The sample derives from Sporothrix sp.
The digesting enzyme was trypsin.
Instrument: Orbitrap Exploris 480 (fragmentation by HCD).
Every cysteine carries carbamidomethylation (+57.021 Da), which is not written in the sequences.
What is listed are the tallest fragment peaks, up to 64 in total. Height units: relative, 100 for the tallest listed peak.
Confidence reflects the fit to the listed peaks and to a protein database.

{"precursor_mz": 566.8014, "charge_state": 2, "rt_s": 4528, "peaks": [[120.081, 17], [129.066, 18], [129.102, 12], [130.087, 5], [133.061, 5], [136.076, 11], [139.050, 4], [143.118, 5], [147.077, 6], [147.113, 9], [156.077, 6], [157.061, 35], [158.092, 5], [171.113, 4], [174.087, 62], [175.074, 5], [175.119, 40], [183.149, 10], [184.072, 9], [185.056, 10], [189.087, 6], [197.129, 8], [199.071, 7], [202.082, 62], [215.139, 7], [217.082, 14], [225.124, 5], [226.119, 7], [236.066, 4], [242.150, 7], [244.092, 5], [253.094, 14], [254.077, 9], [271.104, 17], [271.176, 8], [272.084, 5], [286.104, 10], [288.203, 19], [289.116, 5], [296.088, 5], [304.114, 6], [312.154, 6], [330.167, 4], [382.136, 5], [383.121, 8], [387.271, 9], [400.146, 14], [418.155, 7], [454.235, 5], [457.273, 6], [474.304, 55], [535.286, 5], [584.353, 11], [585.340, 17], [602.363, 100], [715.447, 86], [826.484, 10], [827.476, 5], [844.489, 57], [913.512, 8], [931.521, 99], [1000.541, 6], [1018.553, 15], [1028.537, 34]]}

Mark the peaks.
175.119,y1
288.203,y2
387.271,y3
474.304,y4
602.363,y5
715.447,y6
844.489,y7
931.521,y8
1018.553,y9
202.082,b2
289.116,b3
418.155,b4
158.092,y1-NH3
271.176,y2-NH3
457.273,y4-NH3
584.353,y5-H2O
585.340,y5-NH3
826.484,y7-H2O
913.512,y8-H2O
1000.541,y9-H2O
184.072,b2-H2O
185.056,b2-NH3
271.104,b3-H2O
400.146,b4-H2O
174.087,a2
189.087,SE-CO internal
199.071,SE-H2O internal
217.082,SE internal
242.150,IQ internal
286.104,SSE-H2O internal
304.114,SSE internal
312.154,SEI-H2O internal
330.167,SEI internal

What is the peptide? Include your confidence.
NSSEIQSVLR
ID confidence: 99%
Other candidates: none close